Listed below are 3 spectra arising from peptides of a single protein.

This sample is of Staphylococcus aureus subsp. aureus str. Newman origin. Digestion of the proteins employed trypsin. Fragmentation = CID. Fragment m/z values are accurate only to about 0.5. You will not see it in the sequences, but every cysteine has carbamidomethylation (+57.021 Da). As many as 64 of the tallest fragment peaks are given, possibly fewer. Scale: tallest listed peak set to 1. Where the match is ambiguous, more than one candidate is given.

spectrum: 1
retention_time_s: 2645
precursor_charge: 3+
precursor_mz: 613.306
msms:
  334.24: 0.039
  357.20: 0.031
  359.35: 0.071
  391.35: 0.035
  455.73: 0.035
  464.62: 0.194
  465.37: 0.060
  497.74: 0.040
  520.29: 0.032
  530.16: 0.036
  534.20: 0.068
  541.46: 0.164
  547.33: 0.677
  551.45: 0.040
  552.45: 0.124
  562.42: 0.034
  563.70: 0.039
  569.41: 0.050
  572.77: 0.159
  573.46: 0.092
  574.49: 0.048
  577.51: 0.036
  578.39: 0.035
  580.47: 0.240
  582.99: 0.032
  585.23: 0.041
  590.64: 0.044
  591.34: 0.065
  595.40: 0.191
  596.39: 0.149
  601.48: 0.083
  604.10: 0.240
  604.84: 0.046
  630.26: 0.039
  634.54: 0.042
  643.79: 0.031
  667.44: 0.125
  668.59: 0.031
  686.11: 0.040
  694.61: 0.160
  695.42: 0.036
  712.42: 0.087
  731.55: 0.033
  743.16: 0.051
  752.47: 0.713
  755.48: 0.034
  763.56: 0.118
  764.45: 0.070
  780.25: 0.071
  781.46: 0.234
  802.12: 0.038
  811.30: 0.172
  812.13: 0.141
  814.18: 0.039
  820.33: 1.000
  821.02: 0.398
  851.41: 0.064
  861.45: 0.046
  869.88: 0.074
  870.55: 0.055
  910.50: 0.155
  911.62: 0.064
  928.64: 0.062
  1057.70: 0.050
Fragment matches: 820.33: y14++; 752.47: y13++; 547.33: y14+++; 580.47: y15+++; 781.46: y7 or b7; 464.62: y8++; 572.77: y10++; 910.50: b8; 667.44: y6; 552.45: y5; 763.56: y7-H2O or b7-H2O; 359.35: y3; 911.62: b8 M+1; 928.64: y8; 668.59: y6 M+1
Best hit: VVK[+8.0142]DEDSEFNDGK[+8.0142]FGK[+8.0142]
Assignment confidence: 0.99

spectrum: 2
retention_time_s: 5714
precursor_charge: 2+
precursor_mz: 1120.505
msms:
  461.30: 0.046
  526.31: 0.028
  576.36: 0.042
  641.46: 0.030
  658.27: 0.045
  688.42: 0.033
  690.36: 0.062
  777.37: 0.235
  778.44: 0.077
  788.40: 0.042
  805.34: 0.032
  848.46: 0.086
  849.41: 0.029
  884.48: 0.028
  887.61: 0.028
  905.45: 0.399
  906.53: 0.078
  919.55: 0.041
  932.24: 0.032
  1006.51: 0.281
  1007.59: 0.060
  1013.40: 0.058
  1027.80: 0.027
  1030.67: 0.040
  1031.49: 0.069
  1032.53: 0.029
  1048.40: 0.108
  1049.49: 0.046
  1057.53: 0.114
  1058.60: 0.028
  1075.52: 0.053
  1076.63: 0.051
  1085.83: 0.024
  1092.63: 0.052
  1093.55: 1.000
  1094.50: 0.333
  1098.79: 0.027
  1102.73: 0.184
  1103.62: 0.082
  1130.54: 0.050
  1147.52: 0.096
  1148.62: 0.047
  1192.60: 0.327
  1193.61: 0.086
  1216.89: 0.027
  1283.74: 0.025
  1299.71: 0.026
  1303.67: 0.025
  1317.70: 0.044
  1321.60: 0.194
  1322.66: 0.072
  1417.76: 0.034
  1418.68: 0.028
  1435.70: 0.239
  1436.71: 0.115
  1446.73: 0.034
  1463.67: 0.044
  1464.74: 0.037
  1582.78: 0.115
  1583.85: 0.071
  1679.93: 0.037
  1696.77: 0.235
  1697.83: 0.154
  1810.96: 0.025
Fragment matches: 1093.55: y10; 905.45: y8; 1094.50: y10 M+1; 1192.60: y11; 1006.51: y9; 1435.70: y13; 1696.77: y15; 777.37: y6; 1321.60: y12; 1697.83: y15 M+1; 1582.78: y14; 1436.71: y13 M+1; 1048.40: b9; 1147.52: b10; 848.46: y7; 1193.61: y11 M+1; 906.53: y8 M+1; 778.44: y6 M+1; 1322.66: y12 M+1; 1583.85: y14 M+1; 1031.49: b9-NH3; 690.36: y5; 1007.59: y9 M+1; 1075.52: y10-H2O; 1130.54: b10-NH3; 1148.62: b10 M+1; 1049.49: b9 M+1; 461.30: y3; 658.27: b6; 1463.67: b14; 1317.70: b12-H2O; 788.40: b7-NH3; 576.36: y4; 919.55: b8; 1464.74: b14 M+1; 1446.73: b14-NH3; 1417.76: y13-H2O; 805.34: b7; 641.46: b6-NH3; 1032.53: b9-NH3 M+1; 849.41: y7 M+1; 526.31: b5-H2O; 1303.67: y12-H2O
Best hit: VSEDINFNEVSTGASNDFER[+10.0083]
Assignment confidence: 0.99

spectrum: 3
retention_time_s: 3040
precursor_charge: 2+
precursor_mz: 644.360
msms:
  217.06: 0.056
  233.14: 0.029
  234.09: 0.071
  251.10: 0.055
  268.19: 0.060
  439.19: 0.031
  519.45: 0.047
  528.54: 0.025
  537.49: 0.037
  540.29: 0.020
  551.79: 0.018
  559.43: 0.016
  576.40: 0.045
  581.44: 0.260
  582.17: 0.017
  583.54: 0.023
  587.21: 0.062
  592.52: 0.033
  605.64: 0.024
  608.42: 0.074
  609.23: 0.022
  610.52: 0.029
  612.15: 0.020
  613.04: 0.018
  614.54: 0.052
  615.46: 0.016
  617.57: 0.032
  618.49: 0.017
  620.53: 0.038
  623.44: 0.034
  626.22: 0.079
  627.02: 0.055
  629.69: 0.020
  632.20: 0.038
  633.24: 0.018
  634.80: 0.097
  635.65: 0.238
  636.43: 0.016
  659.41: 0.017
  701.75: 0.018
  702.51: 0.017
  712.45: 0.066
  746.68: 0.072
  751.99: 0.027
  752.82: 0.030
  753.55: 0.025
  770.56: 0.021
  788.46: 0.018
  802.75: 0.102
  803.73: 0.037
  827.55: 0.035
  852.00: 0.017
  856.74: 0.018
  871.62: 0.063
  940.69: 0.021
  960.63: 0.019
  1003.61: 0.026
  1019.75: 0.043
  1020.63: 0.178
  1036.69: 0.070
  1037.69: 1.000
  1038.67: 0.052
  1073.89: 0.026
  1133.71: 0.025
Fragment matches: 1037.69: y9; 635.65: precursor-H2O++; 1020.63: b9; 234.09: b2-NH3; 712.45: y6; 268.19: y2; 1038.67: y9 M+1; 519.45: y9++; 576.40: b5; 1019.75: y9-H2O; 827.55: y7; 233.14: b2-H2O; 1003.61: b9-NH3; 1133.71: b10; 583.54: y5; 940.69: y8
Best hit: NK[+8.0142]PLDETVDLK[+8.0142]
Assignment confidence: 0.99

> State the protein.
ATP-dependent zinc metalloprotease FtsH (ftsH, A0A0H3KEJ6).

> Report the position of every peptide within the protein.
NKPLDETVDLK (350-360), VSEDINFNEVSTGASNDFER (487-506), VVKDEDSEFNDGKFGK (619-634).

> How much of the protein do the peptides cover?
47 of its 697 residues (7%).